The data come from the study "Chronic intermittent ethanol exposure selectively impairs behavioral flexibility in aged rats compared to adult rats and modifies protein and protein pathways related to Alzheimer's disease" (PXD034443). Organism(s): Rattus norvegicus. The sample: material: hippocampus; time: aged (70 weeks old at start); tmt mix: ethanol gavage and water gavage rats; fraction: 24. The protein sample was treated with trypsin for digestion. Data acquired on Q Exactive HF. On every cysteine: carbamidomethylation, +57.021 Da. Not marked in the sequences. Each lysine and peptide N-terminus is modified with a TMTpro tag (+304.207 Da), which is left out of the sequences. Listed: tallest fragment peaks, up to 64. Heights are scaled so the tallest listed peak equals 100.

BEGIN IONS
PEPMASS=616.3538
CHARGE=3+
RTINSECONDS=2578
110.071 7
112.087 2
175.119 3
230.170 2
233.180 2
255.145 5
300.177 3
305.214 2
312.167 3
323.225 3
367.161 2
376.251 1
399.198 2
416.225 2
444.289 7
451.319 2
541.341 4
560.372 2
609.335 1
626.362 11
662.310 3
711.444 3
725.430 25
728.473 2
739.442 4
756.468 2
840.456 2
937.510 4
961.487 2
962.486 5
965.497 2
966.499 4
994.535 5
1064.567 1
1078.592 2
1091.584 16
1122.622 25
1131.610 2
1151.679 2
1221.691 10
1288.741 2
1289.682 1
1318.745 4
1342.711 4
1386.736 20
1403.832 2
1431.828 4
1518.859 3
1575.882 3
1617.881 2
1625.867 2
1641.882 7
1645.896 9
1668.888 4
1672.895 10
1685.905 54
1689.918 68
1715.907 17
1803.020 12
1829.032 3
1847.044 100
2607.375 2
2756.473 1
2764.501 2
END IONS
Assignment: RPPTPGPDVPISGPR, confident, 99%
Modifications: only the fixed ones; Monoisotopic mass: 1846.0386 Da; Explained intensity: 52%; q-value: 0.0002; Protein match: Proline rich 36 (Prr36, D3ZUH5); Protein's organism: Rattus norvegicus; Observed mass: 1846.040 Da
Peak assignments: immonium R-NH3 at 112.087; y1 at 175.119; y2-NH3 at 255.145; tag ion at 305.214; y3-NH3 at 312.167; internal-PGPD at 367.161; y4-NH3 at 399.198; y4 at 416.225; b2-NH3 at 541.341; y6-NH3 at 609.335; y6 at 626.362; y7 at 725.430; a4 at 728.473; b4-NH3 at 739.442; b4 at 756.468; y8 at 840.456; y9 at 937.510; y10 at 994.535; y11 at 1091.584; b8 at 1122.622; b9 at 1221.691; y13 at 1289.682; b10 at 1318.745; y14 at 1386.736; a11 at 1403.832; b11 at 1431.828; b12 at 1518.859; b13 at 1575.882; p at 1847.044